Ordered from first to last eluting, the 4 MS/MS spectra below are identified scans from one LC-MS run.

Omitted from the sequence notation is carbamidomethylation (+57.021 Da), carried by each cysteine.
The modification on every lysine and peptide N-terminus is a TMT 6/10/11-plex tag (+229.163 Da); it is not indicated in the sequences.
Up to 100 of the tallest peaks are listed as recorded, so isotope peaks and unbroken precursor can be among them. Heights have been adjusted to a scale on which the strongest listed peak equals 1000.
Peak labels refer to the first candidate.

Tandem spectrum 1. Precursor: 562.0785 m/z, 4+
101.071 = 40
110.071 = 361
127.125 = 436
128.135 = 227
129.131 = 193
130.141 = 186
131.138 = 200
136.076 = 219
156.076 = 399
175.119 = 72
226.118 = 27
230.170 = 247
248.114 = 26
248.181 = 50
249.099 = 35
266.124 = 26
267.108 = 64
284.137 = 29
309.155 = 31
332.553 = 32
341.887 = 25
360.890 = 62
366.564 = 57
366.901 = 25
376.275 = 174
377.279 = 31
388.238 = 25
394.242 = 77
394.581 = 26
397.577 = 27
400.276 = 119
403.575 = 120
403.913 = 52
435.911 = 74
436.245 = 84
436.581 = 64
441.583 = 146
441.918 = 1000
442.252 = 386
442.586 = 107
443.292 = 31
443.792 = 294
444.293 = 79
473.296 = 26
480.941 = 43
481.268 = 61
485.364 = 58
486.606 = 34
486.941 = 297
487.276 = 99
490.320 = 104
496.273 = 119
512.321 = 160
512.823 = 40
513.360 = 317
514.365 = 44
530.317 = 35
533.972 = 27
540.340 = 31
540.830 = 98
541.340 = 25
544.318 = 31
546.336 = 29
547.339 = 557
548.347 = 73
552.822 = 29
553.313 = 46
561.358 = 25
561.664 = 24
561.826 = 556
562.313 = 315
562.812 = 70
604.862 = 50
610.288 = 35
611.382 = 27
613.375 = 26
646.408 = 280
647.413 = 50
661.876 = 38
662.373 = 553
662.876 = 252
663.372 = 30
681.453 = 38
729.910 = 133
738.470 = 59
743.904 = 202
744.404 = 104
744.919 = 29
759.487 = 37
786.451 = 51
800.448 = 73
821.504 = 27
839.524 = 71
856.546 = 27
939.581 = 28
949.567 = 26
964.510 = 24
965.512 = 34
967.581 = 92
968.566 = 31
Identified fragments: y1 +K at 376.28; y2 +N at 490.32; y3 +G at 547.34; y4 +V at 646.41; y5 +L at 759.49; b4(2+) at 443.79; b5(2+) +H at 512.32; b5(3+) at 341.89; b6(2+) +G at 540.83; b6(3+) at 360.89; b7(2+) +Q at 604.86; b7(3+) at 403.58; b8(2+) +D at 662.37; b8(3+) at 441.92; b9(2+) +Y at 743.90; b9(3+) at 496.27; b10(2+) +L at 800.45; b10(3+) at 533.97; y2-NH3 at 473.30; y3-NH3 at 530.32; immonium Q at 101.07; immonium H at 110.07; immonium Y at 136.08; whole tag at 230.17; reporter at 127.13; reporter at 128.14; reporter at 129.13; reporter at 130.14; reporter at 131.14; y1+i at 377.28; b7(3+)+i at 403.91; b8(3+)+i at 442.25; b8(3+)+2i at 442.59; b4(2+)+i at 444.29; b5(2+)+i at 512.82; y3+i at 548.35; y4+i at 647.41; b8(2+)+i at 662.88; b8(2+)+2i at 663.37; b9(2+)+i at 744.40
Leading candidate: ALKDHGQDYLVGNK
Confidence in the match: 0.99
Monoisotopic mass: 2244.2835 Da
Explained intensity: 62%
Source protein: Glutathione S-transferase (Q08393)
Species: Gallus gallus
Observed mass: 2244.285 Da

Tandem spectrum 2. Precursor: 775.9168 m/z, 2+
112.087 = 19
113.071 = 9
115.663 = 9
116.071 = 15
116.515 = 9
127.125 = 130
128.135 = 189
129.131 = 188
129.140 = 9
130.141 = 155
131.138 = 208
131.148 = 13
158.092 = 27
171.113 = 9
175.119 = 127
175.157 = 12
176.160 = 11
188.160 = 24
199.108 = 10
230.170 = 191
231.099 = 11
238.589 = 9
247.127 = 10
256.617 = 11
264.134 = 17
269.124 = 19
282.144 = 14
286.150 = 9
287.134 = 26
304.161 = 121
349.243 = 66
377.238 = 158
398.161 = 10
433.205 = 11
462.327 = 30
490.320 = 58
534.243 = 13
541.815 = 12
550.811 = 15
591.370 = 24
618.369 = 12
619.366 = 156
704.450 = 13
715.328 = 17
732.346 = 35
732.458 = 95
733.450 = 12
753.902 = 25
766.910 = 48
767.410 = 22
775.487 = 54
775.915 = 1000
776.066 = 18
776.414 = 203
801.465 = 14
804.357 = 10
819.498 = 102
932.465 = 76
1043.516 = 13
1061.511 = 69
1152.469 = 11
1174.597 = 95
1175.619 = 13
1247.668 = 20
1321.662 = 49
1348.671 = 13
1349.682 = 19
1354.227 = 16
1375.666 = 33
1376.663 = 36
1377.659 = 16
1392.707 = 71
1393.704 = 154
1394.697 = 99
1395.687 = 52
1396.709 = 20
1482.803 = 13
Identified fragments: y1 +R at 175.12; y2 +E at 304.16; y3 +E at 433.21; y4 +T at 534.24; y6 +PT at 732.35; y8 +IS at 932.47; y9 +E at 1061.51; y10 +I at 1174.60; b1 +F at 377.24; b2 +I at 490.32; b3 +E at 619.37; b4 +I at 732.46; b9 at 1247.67; y1-NH3 at 158.09; y2-H2O at 286.15; y2-NH3 at 287.13; y6-NH3 at 715.33; b5-H2O at 801.47; a1 at 349.24; a2 at 462.33; a3 at 591.37; a4 at 704.45; precursor-H2O(2+) at 766.91; precursor(2+) at 775.92; PT-CO internal at 171.11; PT internal at 199.11; TE internal at 231.10; immonium R-NH3 at 112.09; whole tag at 230.17; reporter at 127.13; reporter at 128.14; reporter at 129.13; reporter at 129.14; reporter at 130.14; reporter at 131.14; reporter at 131.15; precursor-H2O(2+)+i at 767.41; precursor(2+)+i at 776.41
Leading candidate: FIEISPTTEER
Confidence in the match: 0.99
Monoisotopic mass: 1549.8191 Da
Explained intensity: 77%
Source protein: RNA binding motif protein 12B (RBM12B, Q5ZHZ9)
Species: Gallus gallus
Observed mass: 1549.819 Da

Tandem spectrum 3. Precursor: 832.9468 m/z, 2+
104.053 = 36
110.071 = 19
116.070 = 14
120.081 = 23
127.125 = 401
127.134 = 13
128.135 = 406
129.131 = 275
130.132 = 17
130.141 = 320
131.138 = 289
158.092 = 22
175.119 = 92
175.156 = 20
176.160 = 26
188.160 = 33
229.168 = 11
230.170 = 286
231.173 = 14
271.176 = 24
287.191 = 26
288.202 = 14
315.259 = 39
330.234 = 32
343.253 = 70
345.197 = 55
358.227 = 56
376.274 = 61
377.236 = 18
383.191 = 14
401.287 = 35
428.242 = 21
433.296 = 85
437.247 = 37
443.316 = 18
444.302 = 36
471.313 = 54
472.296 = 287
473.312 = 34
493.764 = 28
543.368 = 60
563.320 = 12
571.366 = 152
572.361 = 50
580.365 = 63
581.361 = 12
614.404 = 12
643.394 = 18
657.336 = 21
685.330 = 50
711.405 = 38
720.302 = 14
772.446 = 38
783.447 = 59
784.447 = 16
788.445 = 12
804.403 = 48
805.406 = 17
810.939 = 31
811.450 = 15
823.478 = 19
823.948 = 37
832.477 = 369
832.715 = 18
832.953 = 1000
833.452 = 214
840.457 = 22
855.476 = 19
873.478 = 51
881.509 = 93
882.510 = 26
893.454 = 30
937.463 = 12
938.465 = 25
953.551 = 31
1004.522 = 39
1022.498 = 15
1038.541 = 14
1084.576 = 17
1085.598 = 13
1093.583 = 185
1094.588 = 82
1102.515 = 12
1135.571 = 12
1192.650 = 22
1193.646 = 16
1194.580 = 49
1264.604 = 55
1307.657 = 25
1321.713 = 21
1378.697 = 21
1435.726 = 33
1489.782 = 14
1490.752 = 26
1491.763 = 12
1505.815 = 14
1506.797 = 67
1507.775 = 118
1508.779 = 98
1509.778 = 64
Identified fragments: y1 +R at 175.12; y2 +L at 288.20; y3 +I at 401.29; y7 at 893.45; y8 +E at 1022.50; y10 +TA at 1194.58; y11 +I at 1307.66; y12 +A at 1378.70; b1 +G at 287.19; b2 +A at 358.23; b3 +I at 471.31; b4 +T at 572.36; b5 +A at 643.39; b6 +E at 772.45; b7 +T at 873.48; b8 +M at 1004.52; b9 +M at 1135.57; b10 +E at 1264.60; b12 +IL at 1490.75; y1-NH3 at 158.09; y2-NH3 at 271.18; b7-H2O at 855.48; a2 at 330.23; a3 at 443.32; precursor-H2O(2+) at 823.95; immonium M at 104.05; whole tag at 230.17; reporter at 127.13; reporter at 127.13; reporter at 128.14; reporter at 129.13; reporter at 130.13; reporter at 130.14; reporter at 131.14; whole tag+i at 231.17; b12+i at 1491.76
Leading candidate: GAITAETMMEILR
Confidence in the match: 0.99
Monoisotopic mass: 1663.8840 Da
Explained intensity: 41%
Source protein: Secernin 3 (SCRN3, A0A8V0ZRJ5)
Species: Gallus gallus
Observed mass: 1663.879 Da
Probable second peptide in the scan: LEVPDGLMFGK (2+), giving y1 at 376.27; y2 at 433.30; b2 at 472.30; b3 at 571.37; y3 at 580.37; y4 at 711.41; b6 at 840.46; y6 at 881.51; b7 at 953.55; y8 at 1093.58; y9 at 1192.65

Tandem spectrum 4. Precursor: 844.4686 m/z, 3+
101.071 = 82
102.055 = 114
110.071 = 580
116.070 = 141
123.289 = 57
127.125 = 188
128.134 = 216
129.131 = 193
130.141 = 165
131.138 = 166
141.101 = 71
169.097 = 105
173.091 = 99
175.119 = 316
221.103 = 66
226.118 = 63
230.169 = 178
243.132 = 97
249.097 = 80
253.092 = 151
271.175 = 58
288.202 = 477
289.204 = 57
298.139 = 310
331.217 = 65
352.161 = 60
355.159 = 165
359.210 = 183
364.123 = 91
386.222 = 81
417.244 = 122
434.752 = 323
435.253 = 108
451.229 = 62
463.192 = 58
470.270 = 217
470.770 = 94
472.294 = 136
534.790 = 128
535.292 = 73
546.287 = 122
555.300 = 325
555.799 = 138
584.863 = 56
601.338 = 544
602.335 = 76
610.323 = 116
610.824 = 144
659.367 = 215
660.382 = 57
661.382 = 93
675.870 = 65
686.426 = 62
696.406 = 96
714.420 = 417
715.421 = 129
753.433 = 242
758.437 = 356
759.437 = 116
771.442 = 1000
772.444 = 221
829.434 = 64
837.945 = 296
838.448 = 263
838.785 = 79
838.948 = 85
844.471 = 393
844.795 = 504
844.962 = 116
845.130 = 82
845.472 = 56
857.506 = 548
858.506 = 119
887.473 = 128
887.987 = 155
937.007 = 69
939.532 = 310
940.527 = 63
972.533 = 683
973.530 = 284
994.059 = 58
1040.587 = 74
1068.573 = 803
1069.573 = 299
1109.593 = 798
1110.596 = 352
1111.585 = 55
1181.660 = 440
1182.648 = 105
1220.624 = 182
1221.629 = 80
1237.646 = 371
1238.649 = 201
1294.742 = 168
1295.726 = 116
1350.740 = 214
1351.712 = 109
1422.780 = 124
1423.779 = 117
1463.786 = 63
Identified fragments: y1 +R at 175.12; y2 +L at 288.20; y3 +E at 417.24; y4 +E at 546.29; y5 +L at 659.37; y6 +V at 758.44; y7 +V at 857.51; y8 +D at 972.53; y9 +H at 1109.59; y9(2+) at 555.30; y10 +Q at 1237.65; y11 +L at 1350.74; y11(2+) at 675.87; b1 +E at 359.21; b2 +L at 472.29; b3 +E at 601.34; b4 +L at 714.42; b5 +G at 771.44; b7 +PA at 939.53; b8 +E at 1068.57; b9 +L at 1181.66; b10 +L at 1294.74; b13(2+) +QHD at 837.95; b14(2+) +V at 887.47; b15(2+) +V at 937.01; y2-NH3 at 271.18; y10-NH3 at 1220.62; y10-H2O(2+) at 610.32; b4-H2O at 696.41; b5-H2O at 753.43; b13-NH3(2+) at 829.43; a1 at 331.22; a4 at 686.43; precursor(3+) at 844.47; PA-CO internal at 141.10; PA internal at 169.10; GPA internal at 226.12; LE internal at 243.13; HD internal at 253.09; PAE internal at 298.14; HDV internal at 352.16; GPAE internal at 355.16; HDVV internal at 451.23; immonium Q at 101.07; immonium E at 102.06; immonium H at 110.07; whole tag at 230.17; reporter at 127.13; reporter at 128.13; reporter at 129.13; reporter at 130.14; reporter at 131.14; y2+i at 289.20; y9(2+)+i at 555.80; b3+i at 602.34; y10-H2O(2+)+i at 610.82; b4+i at 715.42; y6+i at 759.44; b5+i at 772.44; b13(2+)+i at 838.45; b13(2+)+2i at 838.95; y7+i at 858.51; y8+i at 973.53; b8+i at 1069.57; y9+i at 1110.60; y10-NH3+i at 1221.63; y10+i at 1238.65
Leading candidate: ELELGPAELLQHDVVLEELR
Confidence in the match: 0.99
Monoisotopic mass: 2530.3846 Da
Explained intensity: 81%
Source protein: Tubulin-specific chaperone C (TBCC, A0A8V0Z6M9)
Species: Gallus gallus
Observed mass: 2530.384 Da

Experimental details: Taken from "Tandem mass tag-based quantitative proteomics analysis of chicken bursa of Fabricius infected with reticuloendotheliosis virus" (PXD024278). The specimen is from Gallus gallus. The study examines how reticuloendotheliosis virus infection changes the proteome of the chicken bursa of Fabricius over time. Uninfected control chickens were compared with chickens 7, 14, 21 and 28 days after intraperitoneal infection, three chickens per group, using TMT labelling with all groups pooled in each multiplexed set. Bursa ground in liquid nitrogen, TCA/acetone precipitation, SDS lysis, trypsin digestion, TMT labelling and pooling, high-pH reversed-phase fractionation into 6 fractions; nanoLC (EASY-nLC 1000) Q Exactive Plus DDA. Conditions of this sample: strain: specific-pathogen-free chicken; material: bursa of Fabricius; fraction: 5. Cleaved with trypsin. The mass spectrometer used was Q Exactive Plus, with HCD as the fragmentation method.